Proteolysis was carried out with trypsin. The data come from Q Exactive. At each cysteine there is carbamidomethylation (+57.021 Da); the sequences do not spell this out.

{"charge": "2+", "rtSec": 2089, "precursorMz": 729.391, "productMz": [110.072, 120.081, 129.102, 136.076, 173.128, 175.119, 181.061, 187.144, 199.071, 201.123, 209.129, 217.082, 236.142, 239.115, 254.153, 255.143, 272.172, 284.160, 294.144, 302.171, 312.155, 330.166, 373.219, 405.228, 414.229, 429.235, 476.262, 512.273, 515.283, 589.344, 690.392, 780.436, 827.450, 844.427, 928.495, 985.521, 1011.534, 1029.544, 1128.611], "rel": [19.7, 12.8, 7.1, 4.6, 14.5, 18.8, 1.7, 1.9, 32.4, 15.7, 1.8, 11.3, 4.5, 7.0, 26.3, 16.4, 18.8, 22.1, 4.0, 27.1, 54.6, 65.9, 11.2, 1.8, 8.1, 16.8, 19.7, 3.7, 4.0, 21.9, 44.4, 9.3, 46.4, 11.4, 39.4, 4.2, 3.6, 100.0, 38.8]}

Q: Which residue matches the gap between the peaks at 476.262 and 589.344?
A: Gap 113.082: leucine or isoleucine (L/I), residue mass 113.084.

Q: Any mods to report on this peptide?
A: Yes. Modification list: acetylation on the N-terminus.

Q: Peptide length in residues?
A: 13 residues.

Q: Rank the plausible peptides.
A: [+42.0106]-SSLVTTHTLGFPR [very high]

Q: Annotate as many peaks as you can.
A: 110.072 -> imm H, 120.081 -> imm F, 173.128 -> SL-CO internal, 175.119 -> y1, 199.071 -> b2-H2O, 201.123 -> SL internal, 217.082 -> b2, 239.115 -> TH internal, 255.143 -> y2-NH3, 272.172 -> y2, 302.171 -> a3, 312.155 -> b3-H2O, 330.166 -> b3, 405.228 -> y7-H2O++, 414.229 -> y7++, 429.235 -> b4, 476.262 -> y4, 512.273 -> b5-H2O, 515.283 -> y9++, 589.344 -> y5, 690.392 -> y6, 827.450 -> y7, 928.495 -> y8, 1011.534 -> y9-H2O, 1029.544 -> y9, 1128.611 -> y10